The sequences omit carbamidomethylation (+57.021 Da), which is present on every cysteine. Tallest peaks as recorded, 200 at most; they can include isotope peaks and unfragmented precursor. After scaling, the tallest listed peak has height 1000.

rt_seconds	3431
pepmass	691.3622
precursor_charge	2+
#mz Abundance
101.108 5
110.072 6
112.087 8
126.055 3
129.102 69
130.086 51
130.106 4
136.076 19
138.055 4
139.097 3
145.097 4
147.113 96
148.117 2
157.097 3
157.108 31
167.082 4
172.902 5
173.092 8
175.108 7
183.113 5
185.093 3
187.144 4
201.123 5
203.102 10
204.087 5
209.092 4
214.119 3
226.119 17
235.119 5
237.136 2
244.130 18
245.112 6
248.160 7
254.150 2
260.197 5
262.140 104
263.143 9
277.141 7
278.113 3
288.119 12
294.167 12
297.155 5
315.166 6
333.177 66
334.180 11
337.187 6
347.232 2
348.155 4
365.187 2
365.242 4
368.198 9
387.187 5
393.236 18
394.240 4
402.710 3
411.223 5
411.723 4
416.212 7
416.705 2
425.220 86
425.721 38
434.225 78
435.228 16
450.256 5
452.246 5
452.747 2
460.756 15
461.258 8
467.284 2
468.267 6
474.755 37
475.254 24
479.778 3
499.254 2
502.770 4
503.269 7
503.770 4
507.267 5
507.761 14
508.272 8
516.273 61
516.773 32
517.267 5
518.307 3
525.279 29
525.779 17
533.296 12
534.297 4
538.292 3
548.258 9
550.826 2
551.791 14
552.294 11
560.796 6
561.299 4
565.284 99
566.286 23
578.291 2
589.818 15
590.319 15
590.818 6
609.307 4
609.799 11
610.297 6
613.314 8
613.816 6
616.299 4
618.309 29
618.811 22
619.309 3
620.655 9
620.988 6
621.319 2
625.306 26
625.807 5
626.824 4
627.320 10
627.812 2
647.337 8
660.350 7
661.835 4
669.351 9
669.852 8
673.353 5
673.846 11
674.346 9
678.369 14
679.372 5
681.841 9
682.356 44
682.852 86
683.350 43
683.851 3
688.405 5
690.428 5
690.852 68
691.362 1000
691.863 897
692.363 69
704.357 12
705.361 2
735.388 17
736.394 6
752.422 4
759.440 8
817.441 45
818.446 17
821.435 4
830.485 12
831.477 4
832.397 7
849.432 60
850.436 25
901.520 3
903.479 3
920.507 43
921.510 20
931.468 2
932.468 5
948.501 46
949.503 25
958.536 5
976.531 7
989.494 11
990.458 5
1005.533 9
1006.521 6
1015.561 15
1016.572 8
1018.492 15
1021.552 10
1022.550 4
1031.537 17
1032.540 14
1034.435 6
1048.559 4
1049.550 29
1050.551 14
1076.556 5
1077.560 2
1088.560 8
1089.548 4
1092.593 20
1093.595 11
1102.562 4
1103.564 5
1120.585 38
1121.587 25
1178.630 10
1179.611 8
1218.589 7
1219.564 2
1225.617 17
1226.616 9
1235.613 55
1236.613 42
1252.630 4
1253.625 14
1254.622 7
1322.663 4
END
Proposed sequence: RHVGDLGNVTADK [0.99]
Modified residues: none | Calculated monoisotopic mass: 1380.7110 Da | Species: Homo sapiens
Ion assignments:
ion	m/z
K immonium	101.108
H immonium	110.072
R-NH3 immonium	112.087
y1-H2O+	129.102
y1-NH3+	130.086
y1-H2O+ iso1	130.106
internal TA-CO	145.097
y1+	147.113
y1+ iso1	148.117
internal VG	157.097
internal TA	173.092
internal VT-H2O	183.113
internal VT	201.123
internal NV	214.119
internal HV	237.136
y2-H2O+	244.130
y2-NH3+	245.112
y2+	262.140
y2+ iso1	263.143
b2-NH3+	277.141
internal TAD	288.119
b2+	294.167
y3-H2O+	315.166
y3+	333.177
y3+ iso1	334.180
a3+	365.242
b7++	368.198
internal VTAD	387.187
b3+	393.236
b3+ iso1	394.240
y4-H2O+	416.212
b8-NH3++	416.705
b8++	425.220
b8++ iso1	425.721
y4+	434.225
y4+ iso1	435.228
b4+	450.256
b9++	474.755
b9++ iso1	475.254
b10++	525.279
b10++ iso1	525.779
y5+	533.296
y5+ iso1	534.297
b5-NH3+	548.258
b11-H2O++	551.791
b11-H2O++ iso1	552.294
b11++	560.796
b11++ iso1	561.299
b5+	565.284
b5+ iso1	566.286
b12-H2O++	609.307
b12-NH3++	609.799
b12-NH3++ iso1	610.297
y12++	613.314
y12++ iso1	613.816
b12++	618.309
b12++ iso1	618.811
b12++ iso2	619.309
y6+	647.337
b6+	678.369
b6+ iso1	679.372
prec-H2O++	682.356
prec-NH3++	682.852
prec-NH3++ iso1	683.350
prec-NH3++ iso2	683.851
prec++	691.362
prec++ iso1	691.863
prec++ iso2	692.363
y7+	704.357
y7+ iso1	705.361
b7+	735.388
b7+ iso1	736.394
y8+	817.441
y8+ iso1	818.446
a8+	821.435
b8+	849.432
b8+ iso1	850.436
a9+	920.507
a9+ iso1	921.510
b9-NH3+	931.468
y9+	932.468
b9+	948.501
b9+ iso1	949.503
y10+	989.494
a10+	1021.552
a10+ iso1	1022.550
b10-H2O+	1031.537
b10-H2O+ iso1	1032.540
b10+	1049.550
b10+ iso1	1050.551
y11+	1088.560
a11+	1092.593
a11+ iso1	1093.595
b11-NH3+	1103.564
b11+	1120.585
b11+ iso1	1121.587
b12-NH3+	1218.589
y12+	1225.617
y12+ iso1	1226.616
b12+	1235.613
b12+ iso1	1236.613

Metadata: Taxon: Homo sapiens. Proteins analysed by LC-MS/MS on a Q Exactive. Conditions of this sample: method: Q Exactive, LC-MS/MS. Peptide fragmentation: HCD.